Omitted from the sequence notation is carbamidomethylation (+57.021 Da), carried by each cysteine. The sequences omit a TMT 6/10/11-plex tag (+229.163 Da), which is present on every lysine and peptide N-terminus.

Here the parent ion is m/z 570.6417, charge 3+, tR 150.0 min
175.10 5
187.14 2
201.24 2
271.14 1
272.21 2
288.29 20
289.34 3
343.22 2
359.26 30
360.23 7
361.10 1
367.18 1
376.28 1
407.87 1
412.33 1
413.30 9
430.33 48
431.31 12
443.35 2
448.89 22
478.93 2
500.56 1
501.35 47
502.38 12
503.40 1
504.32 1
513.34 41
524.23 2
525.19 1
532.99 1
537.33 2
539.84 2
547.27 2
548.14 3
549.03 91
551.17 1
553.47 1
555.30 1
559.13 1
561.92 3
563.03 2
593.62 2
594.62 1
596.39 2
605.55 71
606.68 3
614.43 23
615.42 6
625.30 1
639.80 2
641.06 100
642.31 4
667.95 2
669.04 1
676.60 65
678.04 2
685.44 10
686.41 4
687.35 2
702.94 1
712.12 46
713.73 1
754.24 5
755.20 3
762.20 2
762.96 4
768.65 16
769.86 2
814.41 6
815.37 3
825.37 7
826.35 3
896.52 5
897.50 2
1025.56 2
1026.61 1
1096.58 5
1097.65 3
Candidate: YMTEAAEALAAALR (prob. 99%)
PTMs: only the fixed ones; Elemental formula: C72[13C]4H125N18[15N]O23S; Share of listed intensity explained: 91%; Bond coverage: 11 of 13; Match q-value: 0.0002; Source protein: 6-deoxyerythronolide-B synthase EryA1 (PAPYR_2110, A0ABQ8UUU9); Organism: Paratrimastix pyriformis; Measured neutral mass: 1708.903 Da; Residues whose order the peaks leave open: Y1-M2, T3-E4
Marked peaks: 175.10 y1, 288.29 y2, 359.26 y3, 360.23 y3 13C, 413.30 y4-17 or b5^2, 430.33 y4, 431.31 y4 13C, 448.89 b6^2, 501.35 y5, 502.38 y5 13C, 513.34 b7^2, 524.23 b2, 539.84 b8-18^2, 549.03 b8^2, 605.55 b9^2, 614.43 y6, 615.42 y6 13C, 641.06 b10^2, 676.60 b11^2, 685.44 y7, 686.41 y7 13C, 712.12 b12^2, 754.24 b4, 755.20 b4 13C, 768.65 b13^2, 814.41 y8, 815.37 y8 13C, 825.37 b5, 826.35 b5 13C, 896.52 b6, 897.50 b6 13C, 1096.58 b8, 1097.65 b8 13C

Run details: organism=Paratrimastix pyriformis. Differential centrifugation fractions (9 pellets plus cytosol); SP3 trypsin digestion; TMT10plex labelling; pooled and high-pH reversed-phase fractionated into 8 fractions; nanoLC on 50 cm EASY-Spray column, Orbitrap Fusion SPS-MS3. Sample conditions: material: cells; tmt channels: differential centrifugation subcellular fractions (LOPIT). Digest: trypsin. Mass spectrometer: Orbitrap Fusion. Fragmentation method: CID. The fragment scans are low resolution (about ±0.5 m/z).